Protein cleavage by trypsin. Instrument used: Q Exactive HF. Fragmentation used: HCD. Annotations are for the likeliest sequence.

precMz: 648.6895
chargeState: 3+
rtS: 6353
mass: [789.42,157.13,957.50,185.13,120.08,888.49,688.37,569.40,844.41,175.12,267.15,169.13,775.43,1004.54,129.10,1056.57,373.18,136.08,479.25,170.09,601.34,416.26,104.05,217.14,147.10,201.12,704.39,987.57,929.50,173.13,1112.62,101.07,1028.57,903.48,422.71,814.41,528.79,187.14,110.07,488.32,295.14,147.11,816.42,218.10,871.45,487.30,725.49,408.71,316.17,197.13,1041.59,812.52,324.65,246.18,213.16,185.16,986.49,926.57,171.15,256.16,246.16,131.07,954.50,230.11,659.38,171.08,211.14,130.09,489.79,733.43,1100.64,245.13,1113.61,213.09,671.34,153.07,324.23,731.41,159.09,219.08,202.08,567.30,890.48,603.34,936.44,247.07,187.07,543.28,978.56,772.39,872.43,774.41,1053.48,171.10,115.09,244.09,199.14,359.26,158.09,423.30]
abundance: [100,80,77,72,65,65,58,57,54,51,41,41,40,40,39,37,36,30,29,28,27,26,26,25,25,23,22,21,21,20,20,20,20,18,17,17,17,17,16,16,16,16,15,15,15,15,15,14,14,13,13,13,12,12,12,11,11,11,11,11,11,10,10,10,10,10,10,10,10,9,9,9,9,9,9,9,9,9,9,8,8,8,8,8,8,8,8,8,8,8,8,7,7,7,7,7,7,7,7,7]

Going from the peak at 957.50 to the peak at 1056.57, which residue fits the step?
Peak-to-peak difference 99.07; matches valine (V), residue mass 99.07.

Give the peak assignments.
y8+ 789.42, b8+ 957.50, y9+ 888.49, y7+ 688.37, b7+ 844.41, y1+ 175.12, b9+ 1056.57, b6++ 373.18, immonium Y 136.08, b8++ 479.25, y6+ 601.34, y4+ 416.26, y10+ 987.57, a8+ 929.50, a9+ 1028.57, b7++ 422.71, b9++ 528.79, a7+ 816.42, y5+ 487.30, b5++ 324.65, y2+ 246.16, y11+ 1100.64, y7-NH3+ 671.34, y8-NH3+ 772.39, y1-NH3+ 158.09

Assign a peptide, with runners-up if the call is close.
YRPC(cam)APVLVVTSNAGLAR (confidence 99%)
Looks chimeric with: ALADNSGVPLLVK, charge 2, m/z 648.88; its peaks: y1+ 147.11, b2+ 185.13, y2+ 246.18, b3+ 256.16, y3+ 359.26, y5+ 569.40, y7+ 725.49, y8+ 812.52, y9+ 926.57, y10+ 1041.59, y11+ 1112.62